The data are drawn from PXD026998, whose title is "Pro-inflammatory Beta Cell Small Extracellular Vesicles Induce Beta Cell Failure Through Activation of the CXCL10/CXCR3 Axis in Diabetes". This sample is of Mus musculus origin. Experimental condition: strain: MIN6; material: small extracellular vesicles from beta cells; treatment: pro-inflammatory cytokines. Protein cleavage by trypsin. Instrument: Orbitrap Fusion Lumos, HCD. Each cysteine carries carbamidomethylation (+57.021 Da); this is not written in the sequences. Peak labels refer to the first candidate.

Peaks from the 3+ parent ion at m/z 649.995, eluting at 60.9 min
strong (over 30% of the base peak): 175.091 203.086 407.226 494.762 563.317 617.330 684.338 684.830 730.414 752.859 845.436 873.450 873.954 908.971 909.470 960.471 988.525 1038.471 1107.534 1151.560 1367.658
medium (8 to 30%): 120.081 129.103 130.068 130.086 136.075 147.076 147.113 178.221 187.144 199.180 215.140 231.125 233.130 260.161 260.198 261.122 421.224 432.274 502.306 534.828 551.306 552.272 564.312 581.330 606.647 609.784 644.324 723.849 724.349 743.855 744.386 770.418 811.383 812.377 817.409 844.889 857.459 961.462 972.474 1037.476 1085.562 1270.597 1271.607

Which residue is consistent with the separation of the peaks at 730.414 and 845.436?
The gap equals 115.022 and corresponds to aspartate (D), which has a residue mass of 115.027.

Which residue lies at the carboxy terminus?
Lysine (K).

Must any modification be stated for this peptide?
No.

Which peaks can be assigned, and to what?
y1 147.113
y2 260.198
y4 502.306
y5 617.330
y6 730.414
y7 845.436
y8 960.471
y9 1107.534
y10 1270.597
y11 1367.658
y11++ 684.338
y12++ 752.859
y14++ 873.450
y15++ 908.971
b2 203.086
b5 581.330
b7++ 421.224
b8 988.525
b8++ 494.762
b9++ 552.272
b10++ 609.784
b12++ 723.849
b14++ 844.889
y1-H2O 129.103
y1-NH3 130.086
y12-H2O++ 743.855
b5-H2O 563.317
a2 175.091
parent-NH3+++ 644.324
int. PY-CO 233.130
int. PY 261.122
imm F 120.081
imm Y 136.075
b12++ isotope 724.349
y14++ isotope 873.954
y15++ isotope 909.470
y10 isotope 1271.607

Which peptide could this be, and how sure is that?
MALKHPYFDDLDNQIK
P(correct): 99%
Close rivals: nothing close